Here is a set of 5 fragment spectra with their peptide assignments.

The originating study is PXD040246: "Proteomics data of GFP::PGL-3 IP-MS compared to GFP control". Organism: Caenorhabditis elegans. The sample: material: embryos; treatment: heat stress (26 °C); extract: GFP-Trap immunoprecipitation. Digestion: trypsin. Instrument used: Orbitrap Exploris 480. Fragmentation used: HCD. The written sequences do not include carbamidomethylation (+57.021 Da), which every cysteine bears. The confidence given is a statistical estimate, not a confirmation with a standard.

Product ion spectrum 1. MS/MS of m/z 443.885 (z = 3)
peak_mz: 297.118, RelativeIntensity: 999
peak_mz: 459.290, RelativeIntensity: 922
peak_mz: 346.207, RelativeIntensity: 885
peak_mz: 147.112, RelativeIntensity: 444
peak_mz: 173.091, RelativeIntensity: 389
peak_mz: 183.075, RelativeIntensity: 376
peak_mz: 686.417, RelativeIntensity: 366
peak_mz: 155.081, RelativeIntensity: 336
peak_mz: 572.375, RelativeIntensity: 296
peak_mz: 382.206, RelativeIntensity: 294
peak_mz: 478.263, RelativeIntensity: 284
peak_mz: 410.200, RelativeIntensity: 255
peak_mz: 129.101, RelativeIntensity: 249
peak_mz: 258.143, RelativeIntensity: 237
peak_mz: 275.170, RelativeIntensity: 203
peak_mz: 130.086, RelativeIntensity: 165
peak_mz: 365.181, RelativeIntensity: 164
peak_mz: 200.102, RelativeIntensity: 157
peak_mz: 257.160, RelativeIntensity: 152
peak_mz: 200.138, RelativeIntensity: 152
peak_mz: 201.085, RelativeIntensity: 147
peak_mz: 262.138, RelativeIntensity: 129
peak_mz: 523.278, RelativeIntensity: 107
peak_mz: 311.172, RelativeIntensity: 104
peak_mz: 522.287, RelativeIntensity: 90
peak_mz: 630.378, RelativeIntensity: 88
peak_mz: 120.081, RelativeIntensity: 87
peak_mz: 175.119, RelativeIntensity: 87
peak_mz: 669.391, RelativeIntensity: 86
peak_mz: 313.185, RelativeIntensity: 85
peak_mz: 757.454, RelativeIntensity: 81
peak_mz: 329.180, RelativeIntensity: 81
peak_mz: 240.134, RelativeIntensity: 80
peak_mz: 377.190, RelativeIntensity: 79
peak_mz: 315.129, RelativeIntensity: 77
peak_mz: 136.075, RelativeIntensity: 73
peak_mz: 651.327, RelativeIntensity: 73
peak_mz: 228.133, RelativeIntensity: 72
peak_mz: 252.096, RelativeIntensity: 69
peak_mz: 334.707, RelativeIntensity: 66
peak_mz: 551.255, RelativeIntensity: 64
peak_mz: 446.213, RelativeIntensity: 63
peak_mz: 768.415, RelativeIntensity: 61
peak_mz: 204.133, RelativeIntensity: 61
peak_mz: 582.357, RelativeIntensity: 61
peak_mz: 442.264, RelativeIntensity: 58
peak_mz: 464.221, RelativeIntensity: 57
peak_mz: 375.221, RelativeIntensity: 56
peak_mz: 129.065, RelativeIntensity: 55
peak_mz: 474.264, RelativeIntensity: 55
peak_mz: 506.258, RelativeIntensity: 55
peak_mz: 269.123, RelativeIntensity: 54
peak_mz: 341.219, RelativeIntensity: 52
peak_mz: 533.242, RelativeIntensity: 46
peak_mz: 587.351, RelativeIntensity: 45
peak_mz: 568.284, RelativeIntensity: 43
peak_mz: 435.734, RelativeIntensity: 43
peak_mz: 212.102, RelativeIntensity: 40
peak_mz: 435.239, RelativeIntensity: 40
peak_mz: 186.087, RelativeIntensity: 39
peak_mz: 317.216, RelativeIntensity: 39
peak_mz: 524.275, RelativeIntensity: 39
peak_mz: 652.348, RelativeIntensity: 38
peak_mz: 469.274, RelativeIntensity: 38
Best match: RGYSSQEFIDK [0.90]
Modifications: none; Molecular formula: C58H88N16O20; Calculated mass: 1328.6361 Da; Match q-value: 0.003; Order not shown by the fragments: R1-Y3
Fragment annotation:
120.08,immonium F
129.10,y1-H2O
130.09,y1-NH3
136.08,immonium Y
147.11,y1
262.14,y2
375.22,y3
377.19,b3
446.21,b4-H2O
464.22,b4
522.29,y4
533.24,b5-H2O
551.26,b5
651.33,y5

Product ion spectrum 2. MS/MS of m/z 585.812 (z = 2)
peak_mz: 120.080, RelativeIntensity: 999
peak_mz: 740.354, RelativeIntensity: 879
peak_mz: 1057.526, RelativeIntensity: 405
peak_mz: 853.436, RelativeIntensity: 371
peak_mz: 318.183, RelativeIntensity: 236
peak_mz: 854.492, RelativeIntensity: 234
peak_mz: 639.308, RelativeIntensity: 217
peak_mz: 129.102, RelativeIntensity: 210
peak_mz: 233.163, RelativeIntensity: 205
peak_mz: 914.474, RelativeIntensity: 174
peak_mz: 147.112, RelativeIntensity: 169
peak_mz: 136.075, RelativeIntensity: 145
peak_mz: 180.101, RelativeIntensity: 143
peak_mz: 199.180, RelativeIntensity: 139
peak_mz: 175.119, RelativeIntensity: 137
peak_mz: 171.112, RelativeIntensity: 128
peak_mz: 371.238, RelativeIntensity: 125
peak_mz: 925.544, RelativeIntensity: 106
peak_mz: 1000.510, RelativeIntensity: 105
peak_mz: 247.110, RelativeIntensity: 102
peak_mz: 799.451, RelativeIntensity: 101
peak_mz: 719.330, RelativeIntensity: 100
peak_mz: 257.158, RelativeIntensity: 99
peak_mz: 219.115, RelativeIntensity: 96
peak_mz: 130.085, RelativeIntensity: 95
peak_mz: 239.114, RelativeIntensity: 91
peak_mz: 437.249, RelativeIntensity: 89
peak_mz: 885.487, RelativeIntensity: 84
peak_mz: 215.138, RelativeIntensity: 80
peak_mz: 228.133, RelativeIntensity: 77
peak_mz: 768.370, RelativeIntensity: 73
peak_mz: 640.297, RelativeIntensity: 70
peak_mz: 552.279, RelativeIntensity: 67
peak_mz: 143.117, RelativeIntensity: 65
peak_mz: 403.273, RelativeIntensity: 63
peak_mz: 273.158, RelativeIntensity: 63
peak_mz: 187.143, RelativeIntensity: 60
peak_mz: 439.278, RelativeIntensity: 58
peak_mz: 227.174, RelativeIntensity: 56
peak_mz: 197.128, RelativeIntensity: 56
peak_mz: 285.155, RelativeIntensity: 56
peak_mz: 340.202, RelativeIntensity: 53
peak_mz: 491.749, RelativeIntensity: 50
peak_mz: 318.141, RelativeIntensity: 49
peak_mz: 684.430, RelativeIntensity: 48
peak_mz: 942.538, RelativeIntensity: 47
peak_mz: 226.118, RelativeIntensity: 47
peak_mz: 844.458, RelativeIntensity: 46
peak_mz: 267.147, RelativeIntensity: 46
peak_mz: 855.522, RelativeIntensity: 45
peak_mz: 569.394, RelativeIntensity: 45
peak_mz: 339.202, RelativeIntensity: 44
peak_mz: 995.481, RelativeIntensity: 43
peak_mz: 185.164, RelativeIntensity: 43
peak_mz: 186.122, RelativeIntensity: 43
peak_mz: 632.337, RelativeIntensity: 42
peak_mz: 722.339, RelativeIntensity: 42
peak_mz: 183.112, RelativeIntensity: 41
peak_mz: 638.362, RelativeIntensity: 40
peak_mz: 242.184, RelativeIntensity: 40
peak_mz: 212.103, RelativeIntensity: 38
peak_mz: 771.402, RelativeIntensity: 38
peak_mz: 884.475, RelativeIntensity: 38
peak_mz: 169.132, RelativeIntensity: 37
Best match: IGFITSDYVR [0.99]
Modifications: none; Molecular formula: C54H83N13O16; Calculated mass: 1169.6081 Da; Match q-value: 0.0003; Order not shown by the fragments: Y8-V9
Fragment annotation:
120.08,immonium F
136.08,immonium Y
143.12,a2
171.11,b2
175.12,y1
187.14,internal IT-CO
197.13,internal IT-H2O
215.14,internal IT
257.16,y2-NH3
318.18,b3
437.25,y3
491.75,y8-H2O++
552.28,y4
639.31,y5
722.34,y6-H2O
740.35,y6
853.44,y7
1000.51,y8
1057.53,y9

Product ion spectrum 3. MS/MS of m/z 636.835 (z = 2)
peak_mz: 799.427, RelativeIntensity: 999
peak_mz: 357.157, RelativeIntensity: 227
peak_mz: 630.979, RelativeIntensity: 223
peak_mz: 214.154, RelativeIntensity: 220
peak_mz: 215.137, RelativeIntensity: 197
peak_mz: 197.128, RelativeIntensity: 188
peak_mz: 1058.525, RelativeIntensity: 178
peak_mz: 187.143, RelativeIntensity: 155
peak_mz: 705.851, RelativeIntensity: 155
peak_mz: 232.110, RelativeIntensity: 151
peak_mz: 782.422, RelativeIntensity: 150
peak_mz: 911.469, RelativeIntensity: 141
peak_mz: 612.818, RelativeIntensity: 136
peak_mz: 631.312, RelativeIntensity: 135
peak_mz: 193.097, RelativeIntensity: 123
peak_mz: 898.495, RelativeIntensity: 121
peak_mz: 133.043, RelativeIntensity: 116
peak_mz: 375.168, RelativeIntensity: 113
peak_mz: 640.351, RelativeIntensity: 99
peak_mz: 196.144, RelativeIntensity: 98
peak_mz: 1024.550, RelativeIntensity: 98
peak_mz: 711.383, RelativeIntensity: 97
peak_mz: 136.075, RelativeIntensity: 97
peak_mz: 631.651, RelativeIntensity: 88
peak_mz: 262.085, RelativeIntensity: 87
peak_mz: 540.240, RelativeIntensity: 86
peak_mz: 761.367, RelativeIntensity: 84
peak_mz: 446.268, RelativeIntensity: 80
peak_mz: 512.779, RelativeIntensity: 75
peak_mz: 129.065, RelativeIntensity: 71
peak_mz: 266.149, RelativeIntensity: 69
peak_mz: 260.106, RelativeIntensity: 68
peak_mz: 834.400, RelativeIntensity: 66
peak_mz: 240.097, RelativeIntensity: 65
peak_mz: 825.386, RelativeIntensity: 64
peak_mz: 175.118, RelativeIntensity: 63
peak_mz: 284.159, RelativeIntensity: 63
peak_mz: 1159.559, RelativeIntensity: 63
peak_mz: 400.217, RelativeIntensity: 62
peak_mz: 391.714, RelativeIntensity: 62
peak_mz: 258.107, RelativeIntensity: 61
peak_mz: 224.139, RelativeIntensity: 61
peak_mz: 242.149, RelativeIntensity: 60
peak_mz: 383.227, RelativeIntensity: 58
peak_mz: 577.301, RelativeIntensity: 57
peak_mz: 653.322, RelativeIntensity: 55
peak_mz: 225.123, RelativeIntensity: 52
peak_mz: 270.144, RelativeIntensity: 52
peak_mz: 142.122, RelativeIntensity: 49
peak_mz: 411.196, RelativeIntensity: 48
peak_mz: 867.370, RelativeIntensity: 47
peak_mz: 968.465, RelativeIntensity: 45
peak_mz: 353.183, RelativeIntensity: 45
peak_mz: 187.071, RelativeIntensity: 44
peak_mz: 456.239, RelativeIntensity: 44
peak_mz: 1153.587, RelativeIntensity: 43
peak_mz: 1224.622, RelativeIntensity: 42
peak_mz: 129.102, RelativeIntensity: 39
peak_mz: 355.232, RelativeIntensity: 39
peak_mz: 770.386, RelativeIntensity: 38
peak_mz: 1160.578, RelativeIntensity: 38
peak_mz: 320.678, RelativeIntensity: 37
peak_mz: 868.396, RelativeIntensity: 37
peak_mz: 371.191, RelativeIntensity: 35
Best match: ITCVPNAQELK [0.90]
Modifications: only the fixed ones; Molecular formula: C54H93N15O18S; Calculated mass: 1271.6544 Da; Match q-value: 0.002; Order not shown by the fragments: I1-T2, P5-K11
Fragment annotation:
129.10,y1-H2O
133.04,immonium C(cam)
187.14,a2
197.13,b2-H2O
215.14,b2
353.18,internal QEL-H2O
357.16,b3-H2O
371.19,internal QEL
375.17,b3
400.22,y7++
411.20,internal PNAQ
540.24,internal PNAQE
653.32,internal PNAQEL
799.43,y7
898.50,y8
1058.53,y9

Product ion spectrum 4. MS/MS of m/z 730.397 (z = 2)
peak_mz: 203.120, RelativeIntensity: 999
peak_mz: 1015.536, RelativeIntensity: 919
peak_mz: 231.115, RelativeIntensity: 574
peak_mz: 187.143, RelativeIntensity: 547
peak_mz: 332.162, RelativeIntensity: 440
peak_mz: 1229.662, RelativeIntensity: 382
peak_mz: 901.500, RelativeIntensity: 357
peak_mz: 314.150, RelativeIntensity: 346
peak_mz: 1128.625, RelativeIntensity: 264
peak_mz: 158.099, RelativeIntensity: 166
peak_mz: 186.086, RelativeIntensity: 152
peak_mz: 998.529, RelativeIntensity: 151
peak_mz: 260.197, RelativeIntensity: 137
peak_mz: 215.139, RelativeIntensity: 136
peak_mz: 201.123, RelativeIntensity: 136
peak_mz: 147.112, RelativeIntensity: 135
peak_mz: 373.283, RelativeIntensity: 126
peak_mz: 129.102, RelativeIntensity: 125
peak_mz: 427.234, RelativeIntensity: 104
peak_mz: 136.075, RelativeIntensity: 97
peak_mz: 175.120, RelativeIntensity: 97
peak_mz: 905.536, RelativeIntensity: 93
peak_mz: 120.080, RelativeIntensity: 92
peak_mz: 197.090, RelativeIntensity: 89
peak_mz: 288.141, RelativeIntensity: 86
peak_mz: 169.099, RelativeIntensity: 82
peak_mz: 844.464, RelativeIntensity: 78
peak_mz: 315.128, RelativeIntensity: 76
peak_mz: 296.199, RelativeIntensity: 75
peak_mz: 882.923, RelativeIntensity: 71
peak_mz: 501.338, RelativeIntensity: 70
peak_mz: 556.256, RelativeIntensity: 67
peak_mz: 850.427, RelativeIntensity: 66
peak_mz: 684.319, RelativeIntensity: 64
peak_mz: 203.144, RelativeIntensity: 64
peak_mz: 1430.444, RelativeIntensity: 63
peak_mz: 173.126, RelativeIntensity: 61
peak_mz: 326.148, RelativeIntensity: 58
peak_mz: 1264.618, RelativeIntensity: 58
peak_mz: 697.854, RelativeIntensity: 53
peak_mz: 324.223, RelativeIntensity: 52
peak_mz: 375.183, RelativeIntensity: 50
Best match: MVTINGDDLQLLK [0.99]
Modifications: none; Molecular formula: C63H110N16O21S; Calculated mass: 1458.7752 Da; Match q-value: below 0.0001; Order not shown by the fragments: M1-V2, D7-L9
Fragment annotation:
129.10,y1-H2O
147.11,y1
173.13,internal VT-CO
187.14,internal TI-CO
201.12,internal VT
203.12,a2
215.14,internal TI
231.12,b2
260.20,y2
314.15,b3-H2O
332.16,b3
373.28,y3
427.23,b4-H2O
501.34,y4
844.46,y7
901.50,y8
1015.54,y9
1128.63,y10
1229.66,y11

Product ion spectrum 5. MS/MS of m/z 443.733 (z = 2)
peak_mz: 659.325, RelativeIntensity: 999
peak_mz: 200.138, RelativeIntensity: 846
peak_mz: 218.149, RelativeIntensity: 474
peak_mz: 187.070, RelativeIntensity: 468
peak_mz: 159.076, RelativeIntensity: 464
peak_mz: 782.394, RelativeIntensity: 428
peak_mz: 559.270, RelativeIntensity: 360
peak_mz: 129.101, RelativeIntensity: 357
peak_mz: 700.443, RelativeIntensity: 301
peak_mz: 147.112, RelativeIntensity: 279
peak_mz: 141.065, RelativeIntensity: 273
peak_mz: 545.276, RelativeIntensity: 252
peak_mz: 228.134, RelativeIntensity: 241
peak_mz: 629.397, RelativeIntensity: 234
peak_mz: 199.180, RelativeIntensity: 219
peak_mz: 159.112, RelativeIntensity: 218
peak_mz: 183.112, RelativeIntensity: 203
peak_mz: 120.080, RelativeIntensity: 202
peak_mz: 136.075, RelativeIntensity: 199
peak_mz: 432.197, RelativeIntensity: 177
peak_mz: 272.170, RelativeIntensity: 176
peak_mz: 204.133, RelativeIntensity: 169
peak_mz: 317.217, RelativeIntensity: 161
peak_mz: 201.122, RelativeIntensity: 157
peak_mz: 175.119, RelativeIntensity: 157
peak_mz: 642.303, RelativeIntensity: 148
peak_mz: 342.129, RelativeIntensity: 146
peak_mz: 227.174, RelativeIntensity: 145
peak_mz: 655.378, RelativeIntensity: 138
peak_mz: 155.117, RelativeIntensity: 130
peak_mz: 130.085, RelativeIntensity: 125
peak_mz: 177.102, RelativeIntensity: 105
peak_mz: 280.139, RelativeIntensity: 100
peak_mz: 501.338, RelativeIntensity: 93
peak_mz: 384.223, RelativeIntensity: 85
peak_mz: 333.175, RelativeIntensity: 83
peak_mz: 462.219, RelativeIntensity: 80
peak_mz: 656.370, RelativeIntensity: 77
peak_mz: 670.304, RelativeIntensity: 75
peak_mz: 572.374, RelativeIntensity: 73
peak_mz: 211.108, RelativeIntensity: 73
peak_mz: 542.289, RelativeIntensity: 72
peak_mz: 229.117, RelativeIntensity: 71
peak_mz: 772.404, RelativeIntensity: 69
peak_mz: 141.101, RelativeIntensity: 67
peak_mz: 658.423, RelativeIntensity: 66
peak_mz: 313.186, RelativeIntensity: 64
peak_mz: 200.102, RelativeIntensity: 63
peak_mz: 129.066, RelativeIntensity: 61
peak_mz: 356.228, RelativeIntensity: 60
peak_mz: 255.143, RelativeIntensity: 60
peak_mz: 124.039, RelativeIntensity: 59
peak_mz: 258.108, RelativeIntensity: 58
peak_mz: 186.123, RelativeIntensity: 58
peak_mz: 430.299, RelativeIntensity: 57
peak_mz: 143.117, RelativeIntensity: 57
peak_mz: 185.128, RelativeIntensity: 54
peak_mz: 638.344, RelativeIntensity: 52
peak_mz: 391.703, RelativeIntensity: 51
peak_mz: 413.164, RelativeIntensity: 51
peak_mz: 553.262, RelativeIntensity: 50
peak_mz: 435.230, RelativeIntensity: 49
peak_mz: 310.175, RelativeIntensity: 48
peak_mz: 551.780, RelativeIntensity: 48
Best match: NLNLCPR [0.99]
Modifications: only the fixed ones; Molecular formula: C36H63N13O11S; Calculated mass: 885.4491 Da; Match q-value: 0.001; Order not shown by the fragments: none
Fragment annotation:
175.12,y1
200.14,a2
211.11,b2-NH3
228.13,b2
255.14,y2-NH3
272.17,y2
432.20,y3
545.28,y4
642.30,y5-NH3
659.33,y5
772.40,y6